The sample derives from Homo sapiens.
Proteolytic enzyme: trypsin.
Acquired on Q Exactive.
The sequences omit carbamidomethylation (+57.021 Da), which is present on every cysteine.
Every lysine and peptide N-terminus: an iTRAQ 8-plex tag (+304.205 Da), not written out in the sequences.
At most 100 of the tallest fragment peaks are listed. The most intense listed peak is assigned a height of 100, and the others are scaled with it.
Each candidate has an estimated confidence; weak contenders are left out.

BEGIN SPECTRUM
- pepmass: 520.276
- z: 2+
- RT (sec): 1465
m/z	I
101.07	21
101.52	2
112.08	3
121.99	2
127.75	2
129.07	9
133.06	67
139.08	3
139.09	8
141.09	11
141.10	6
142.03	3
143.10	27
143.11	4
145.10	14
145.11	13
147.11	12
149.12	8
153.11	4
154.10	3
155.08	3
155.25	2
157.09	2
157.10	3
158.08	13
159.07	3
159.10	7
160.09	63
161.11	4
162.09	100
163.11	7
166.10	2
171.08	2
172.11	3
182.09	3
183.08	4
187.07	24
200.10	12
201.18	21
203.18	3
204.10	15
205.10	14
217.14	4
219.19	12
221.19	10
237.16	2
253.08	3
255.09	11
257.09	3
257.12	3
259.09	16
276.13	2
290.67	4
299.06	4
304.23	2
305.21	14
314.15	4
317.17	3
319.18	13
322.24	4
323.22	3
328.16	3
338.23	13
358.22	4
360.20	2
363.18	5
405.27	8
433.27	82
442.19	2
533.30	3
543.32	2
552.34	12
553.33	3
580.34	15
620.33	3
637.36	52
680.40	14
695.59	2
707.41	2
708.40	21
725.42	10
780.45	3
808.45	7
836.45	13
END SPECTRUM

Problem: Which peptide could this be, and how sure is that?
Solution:
- QFGAQAN	0.98

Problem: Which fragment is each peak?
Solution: b1 at 433.27 | y1 at 133.06 | b3 at 637.36 | y2-17 at 187.07 | immonium Q at 101.07 | b4 at 708.40 | b2 at 580.34 | y2 at 204.10 | intact tag at 305.21 | a4 at 680.40 | b5 at 836.45 | a2 at 552.34 | a1 at 405.27 | y3-18 at 314.15 | b3-17 at 620.33 | int(GAQA) at 328.16 | int(GAQ) at 257.12 | int(FGA) at 276.13

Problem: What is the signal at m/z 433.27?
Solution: m/z 433.27 is assigned as b1, that is, the first residue (Q), charge 1+.

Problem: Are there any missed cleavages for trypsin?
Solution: Zero.

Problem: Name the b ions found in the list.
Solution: b1, b2, b3, b4 and b5.